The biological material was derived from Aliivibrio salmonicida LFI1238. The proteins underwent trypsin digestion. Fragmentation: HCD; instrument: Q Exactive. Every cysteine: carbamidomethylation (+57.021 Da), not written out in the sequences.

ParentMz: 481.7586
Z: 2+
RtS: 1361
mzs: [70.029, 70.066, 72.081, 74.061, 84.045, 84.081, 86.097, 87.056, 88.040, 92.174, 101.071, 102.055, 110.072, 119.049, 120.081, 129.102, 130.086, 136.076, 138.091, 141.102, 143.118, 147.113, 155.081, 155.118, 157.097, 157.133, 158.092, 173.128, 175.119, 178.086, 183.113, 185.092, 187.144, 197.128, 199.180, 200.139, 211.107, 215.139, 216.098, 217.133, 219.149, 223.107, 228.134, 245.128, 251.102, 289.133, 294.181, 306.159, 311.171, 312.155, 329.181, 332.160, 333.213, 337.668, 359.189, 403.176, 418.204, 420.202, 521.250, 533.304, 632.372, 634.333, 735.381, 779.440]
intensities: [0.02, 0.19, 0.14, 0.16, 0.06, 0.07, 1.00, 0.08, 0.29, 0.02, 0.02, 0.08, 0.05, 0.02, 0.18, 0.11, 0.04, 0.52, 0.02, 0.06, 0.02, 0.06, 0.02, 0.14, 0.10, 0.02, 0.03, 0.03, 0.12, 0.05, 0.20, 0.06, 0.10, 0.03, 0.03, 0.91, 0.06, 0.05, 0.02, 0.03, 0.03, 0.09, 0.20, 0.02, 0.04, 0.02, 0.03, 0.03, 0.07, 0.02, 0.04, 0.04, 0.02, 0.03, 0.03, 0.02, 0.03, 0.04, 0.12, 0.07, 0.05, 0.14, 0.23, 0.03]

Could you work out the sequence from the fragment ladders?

The precursor ion (m/z 481.7586, charge 2+) has a neutral mass of 961.503 Da.

y series, C-terminal end first, starting from the mass of water plus a proton (19.018):
y1 175.119: +156.101 = R
y2 306.159: +131.040 = M
y3 420.202: +114.043 = N
y4 521.250: +101.048 = T
y5 634.333: +113.083 = L/I
y6 735.381: +101.048 = T
Step from the final y ion to the whole peptide (MH+): 227.13 = a gap that could be A + R, or L/I + N, or Q + V

b series | from N-terminus | start H+ (1.007):
b2 228.134: +227.127 = a gap that could be A + R, or L/I + N, or Q + V
b3 329.181: +101.047 = T

The steps fix [227.127]TLTNMR, where a mass stands for residues that they leave open. Read L as L or I.

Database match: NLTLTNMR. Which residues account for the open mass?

227.127 = NL (calculated 227.127)
Total: 961.502 Da calculated, 961.503 Da from the precursor.

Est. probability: 0.99
Explained peaks:
74.06  immonium T
86.10  immonium L/I
87.06  a1
158.09  y1-NH3
175.12  y1
187.14  internal LT-CO
197.13  internal LT-H2O
200.14  a2
211.11  b2-NH3
215.14  internal LT
216.10  internal TN
228.13  b2
289.13  y2-NH3
306.16  y2
311.17  b3-H2O
312.16  b3-NH3
329.18  b3
359.19  y6-H2O++
403.18  y3-NH3
420.20  y3
521.25  y4
634.33  y5
735.38  y6
Likely interfering peptide: SPFVTSGIR (2+), giving b2 185.09, b3 332.16, y5 533.30, y6 632.37, y7 779.44